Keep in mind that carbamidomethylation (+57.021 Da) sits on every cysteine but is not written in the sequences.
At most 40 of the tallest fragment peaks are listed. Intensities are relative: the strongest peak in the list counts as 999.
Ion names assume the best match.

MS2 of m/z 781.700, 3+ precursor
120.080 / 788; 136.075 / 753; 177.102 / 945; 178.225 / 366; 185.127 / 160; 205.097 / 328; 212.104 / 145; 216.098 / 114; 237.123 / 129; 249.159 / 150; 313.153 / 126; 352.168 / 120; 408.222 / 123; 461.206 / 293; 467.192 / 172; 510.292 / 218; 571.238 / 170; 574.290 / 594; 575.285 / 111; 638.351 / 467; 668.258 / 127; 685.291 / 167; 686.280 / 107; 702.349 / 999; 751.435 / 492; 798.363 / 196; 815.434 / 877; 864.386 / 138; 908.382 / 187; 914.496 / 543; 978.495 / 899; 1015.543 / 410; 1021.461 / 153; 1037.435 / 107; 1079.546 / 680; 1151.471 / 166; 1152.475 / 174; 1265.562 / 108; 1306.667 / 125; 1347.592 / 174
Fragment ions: 185.127 -> y1, 461.206 -> y3, 574.290 -> y4, 702.349 -> y5, 815.434 -> y6, 408.222 -> y6^2+, 978.495 -> y7, 1079.546 -> y8, 1306.667 -> y10, 205.097 -> b2, 352.168 -> b3, 467.192 -> b4, 908.382 -> b8, 1037.435 -> b9, 1151.471 -> b10, 510.292 -> y4-64, 638.351 -> y5-64, 751.435 -> y6-64, 914.496 -> y7-64, 1015.543 -> y8-64, 1347.592 -> b12-18, 177.102 -> a2, 212.104 -> PN internal, 216.098 -> NT internal, 313.153 -> PNT internal, 571.238 -> PNTEE internal, 120.080 -> Imm-F, 136.075 -> Imm-Y, 1152.475 -> b10 isotope
Top hit: GFFDPNTEENLTYLQLM(ox)ER(+10)
Confidence in the match: confident, 99%
Cleavages seen: 13 of 18 | Protein's organism: Homo sapiens | Stretches of unproven order: G1-F2, P5-E8, M17-E18

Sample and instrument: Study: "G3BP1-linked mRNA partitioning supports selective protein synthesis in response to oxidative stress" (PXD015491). The material is from Homo sapiens. Proteolysis was carried out with trypsin. Instrument and fragmentation method: Orbitrap Fusion Lumos, HCD.